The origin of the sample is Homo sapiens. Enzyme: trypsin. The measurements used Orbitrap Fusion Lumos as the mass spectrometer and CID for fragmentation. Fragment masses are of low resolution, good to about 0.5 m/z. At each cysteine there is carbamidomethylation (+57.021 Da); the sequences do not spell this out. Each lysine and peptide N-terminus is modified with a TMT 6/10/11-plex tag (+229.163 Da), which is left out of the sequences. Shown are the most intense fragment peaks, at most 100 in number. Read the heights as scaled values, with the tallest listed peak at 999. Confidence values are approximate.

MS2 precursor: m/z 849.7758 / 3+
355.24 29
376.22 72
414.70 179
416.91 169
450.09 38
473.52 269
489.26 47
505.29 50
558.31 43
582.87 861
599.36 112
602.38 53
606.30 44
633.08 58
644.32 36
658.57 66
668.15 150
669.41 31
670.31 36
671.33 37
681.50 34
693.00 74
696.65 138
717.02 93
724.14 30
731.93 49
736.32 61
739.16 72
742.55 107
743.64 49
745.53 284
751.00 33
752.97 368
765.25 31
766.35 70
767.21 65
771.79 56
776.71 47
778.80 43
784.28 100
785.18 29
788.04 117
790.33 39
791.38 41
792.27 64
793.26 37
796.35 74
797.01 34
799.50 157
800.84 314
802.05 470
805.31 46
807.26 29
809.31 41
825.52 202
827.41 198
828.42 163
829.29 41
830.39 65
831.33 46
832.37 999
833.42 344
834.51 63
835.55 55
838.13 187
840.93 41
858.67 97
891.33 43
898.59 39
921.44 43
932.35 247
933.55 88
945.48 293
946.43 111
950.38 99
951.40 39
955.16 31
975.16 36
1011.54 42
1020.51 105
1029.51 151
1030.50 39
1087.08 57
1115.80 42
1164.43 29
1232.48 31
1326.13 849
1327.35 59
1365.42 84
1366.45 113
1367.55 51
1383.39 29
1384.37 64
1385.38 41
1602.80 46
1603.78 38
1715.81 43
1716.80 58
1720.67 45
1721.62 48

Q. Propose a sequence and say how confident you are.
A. QQLS(+79.97)PSPGQEAGILPETEK - good, 95%

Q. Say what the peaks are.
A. 376.22 is y(1)+, 416.91 is y(5)++, 473.52 is y(6)++, 505.29 is y(2)+, 599.36 is b(3)+, 606.30 is y(3)+, 658.57 is y(10)++, 668.15 is b(11)-H3PO4++ or b(4)-H3PO4+, 696.65 is b(12)-H3PO4++, 717.02 is b(11)++, 745.53 is b(12)++, 751.00 is y(12)++, 752.97 is b(13)-H3PO4++, 765.25 is b(5)-H3PO4+, 766.35 is b(4)+, 799.50 is y(13)++, 802.05 is b(13)++, 832.37 is y(5)+, 833.42 is y(5)+ 13C, 858.67 is b(14)++, 932.35 is b(6)-H2O+, 945.48 is y(6)+, 946.43 is y(6)+ 13C, 950.38 is b(6)+, 951.40 is b(6)+ 13C, 975.16 is y(16)++, 1029.51 is b(7)-H2O+, 1115.80 is y(8)+, 1232.48 is b(9)+, 1602.80 is b(13)+, 1603.78 is b(13)+ 13C, 1715.81 is b(14)+

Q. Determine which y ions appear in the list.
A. y1, y2, y3, y5, y6, y8, y10, y12, y13 and y16.

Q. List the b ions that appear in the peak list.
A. b3, b4, b6, b9, b11, b12, b13 and b14.

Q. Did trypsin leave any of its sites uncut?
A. No missed cleavages.

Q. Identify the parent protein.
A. Cytoplasmic polyadenylation element-binding protein 4 (CPEB4, Q17RY0), residues 94 to 112.